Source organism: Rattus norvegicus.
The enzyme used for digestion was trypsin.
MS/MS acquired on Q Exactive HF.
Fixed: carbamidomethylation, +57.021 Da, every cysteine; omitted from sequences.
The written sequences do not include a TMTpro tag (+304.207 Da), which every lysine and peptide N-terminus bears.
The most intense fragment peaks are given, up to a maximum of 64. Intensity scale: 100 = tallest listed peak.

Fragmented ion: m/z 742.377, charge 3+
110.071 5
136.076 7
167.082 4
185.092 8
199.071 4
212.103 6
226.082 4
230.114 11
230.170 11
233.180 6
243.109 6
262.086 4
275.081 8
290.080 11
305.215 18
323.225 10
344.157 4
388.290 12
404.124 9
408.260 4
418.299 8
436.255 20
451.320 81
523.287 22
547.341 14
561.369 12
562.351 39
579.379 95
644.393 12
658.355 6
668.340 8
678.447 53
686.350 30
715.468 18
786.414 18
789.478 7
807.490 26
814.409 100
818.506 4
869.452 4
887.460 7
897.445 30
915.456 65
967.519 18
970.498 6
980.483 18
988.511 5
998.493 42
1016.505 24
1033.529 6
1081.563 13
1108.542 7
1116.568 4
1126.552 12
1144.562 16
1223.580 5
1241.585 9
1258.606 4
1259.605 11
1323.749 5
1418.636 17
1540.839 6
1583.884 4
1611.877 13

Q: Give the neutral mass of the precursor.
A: 2224.109 Da, i.e. (m/z − 1.00728) × 3.

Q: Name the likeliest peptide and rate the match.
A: MSYGATTQNCEVQK 0.99

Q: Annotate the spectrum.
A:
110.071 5 none
136.076 7 immonium Y
167.082 4 none
185.092 8 none
199.071 4 none
212.103 6 int TQ-H2O
226.082 4 none
230.114 11 int TQ
230.170 11 none
233.180 6 none
243.109 6 int QN
262.086 4 int CE-CO
275.081 8 int NC
290.080 11 int CE
305.215 18 cleaved tag
323.225 10 none
344.157 4 int TQN
388.290 12 none
404.124 9 int NCE
408.260 4 a1
418.299 8 none
436.255 20 b1
451.320 81 y1
523.287 22 b2
547.341 14 none
561.369 12 y2-H2O
562.351 39 y2-NH3
579.379 95 y2
644.393 12 none
658.355 6 a3
668.340 8 b3-H2O
678.447 53 y3
686.350 30 b3
715.468 18 none
786.414 18 a5
789.478 7 y4-H2O
807.490 26 y4
814.409 100 b5
818.506 4 none
869.452 4 none
887.460 7 a6
897.445 30 b6-H2O
915.456 65 b6
967.519 18 y5
970.498 6 none
980.483 18 none
988.511 5 a7
998.493 42 b7-H2O
1016.505 24 b7
1033.529 6 none
1081.563 13 y6
1108.542 7 none
1116.568 4 a8
1126.552 12 b8-H2O
1144.562 16 b8
1223.580 5 none
1241.585 9 b9-NH3
1258.606 4 b9
1259.605 11 none
1323.749 5 none
1418.636 17 b10
1540.839 6 none
1583.884 4 none
1611.877 13 none

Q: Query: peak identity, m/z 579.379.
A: The peak at m/z 579.379 belongs to y2, i.e. the last 2 residues (QK), charge 1+.

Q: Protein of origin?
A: Vesicular glutamate transporter 3 (Slc17a8, Q7TSF2), residues 546 to 559.

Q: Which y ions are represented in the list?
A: y1, y2, y3, y4, y5 and y6.

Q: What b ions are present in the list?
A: b1, b2, b3, b5, b6, b7, b8, b9 and b10.